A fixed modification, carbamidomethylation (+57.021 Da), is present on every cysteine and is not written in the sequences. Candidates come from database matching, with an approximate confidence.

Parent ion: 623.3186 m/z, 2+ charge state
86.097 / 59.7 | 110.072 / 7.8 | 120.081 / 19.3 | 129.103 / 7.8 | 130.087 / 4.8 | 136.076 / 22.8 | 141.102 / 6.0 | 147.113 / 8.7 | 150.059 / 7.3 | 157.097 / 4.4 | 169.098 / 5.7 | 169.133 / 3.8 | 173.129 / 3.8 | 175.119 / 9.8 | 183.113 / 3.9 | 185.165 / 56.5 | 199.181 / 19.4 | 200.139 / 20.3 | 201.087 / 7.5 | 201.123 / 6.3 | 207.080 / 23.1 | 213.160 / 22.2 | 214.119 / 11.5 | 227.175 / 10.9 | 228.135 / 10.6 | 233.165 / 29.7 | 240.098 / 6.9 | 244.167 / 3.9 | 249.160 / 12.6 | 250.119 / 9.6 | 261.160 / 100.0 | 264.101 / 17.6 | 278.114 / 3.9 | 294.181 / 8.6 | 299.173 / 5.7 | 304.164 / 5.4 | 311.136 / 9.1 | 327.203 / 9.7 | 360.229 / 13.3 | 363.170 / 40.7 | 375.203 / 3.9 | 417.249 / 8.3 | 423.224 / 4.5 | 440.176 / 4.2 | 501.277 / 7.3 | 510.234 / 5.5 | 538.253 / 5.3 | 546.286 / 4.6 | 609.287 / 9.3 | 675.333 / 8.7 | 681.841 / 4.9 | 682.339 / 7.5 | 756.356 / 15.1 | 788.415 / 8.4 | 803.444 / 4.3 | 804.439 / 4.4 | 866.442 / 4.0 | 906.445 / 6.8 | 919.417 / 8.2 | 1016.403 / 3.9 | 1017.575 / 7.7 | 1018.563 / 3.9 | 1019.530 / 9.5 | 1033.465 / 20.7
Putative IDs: {"LVNYFADEFK": "probable, 90%"}
Molecular formula: C60H84N12O17; Calculated mass: 1244.6077 Da; Intensity explained: 35%; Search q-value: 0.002; Protein: Heat shock protein 70 (PSYICH_LOCUS95, A0A9P0CH00); Residues the ladder does not order: L1-V2
Peak identities: 86.097 = immonium L/I, 120.081 = immonium F, 129.103 = y(1)-H2O, 130.087 = y(1)-NH3, 136.076 = immonium Y, 147.113 = y(1), 185.165 = a(2), 213.160 = b(2), 294.181 = y(2), 327.203 = b(3), 423.224 = y(3), 538.253 = y(4), 609.287 = y(5), 756.356 = y(6), 919.417 = y(7), 1033.465 = y(8)

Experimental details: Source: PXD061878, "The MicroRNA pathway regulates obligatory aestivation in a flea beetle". This one is from Psylliodes chrysocephalus. Experimental condition: material: whole body, adult females (pool of 4). Protein digestion was performed with trypsin. Instrument: Q Exactive; fragmentation: HCD.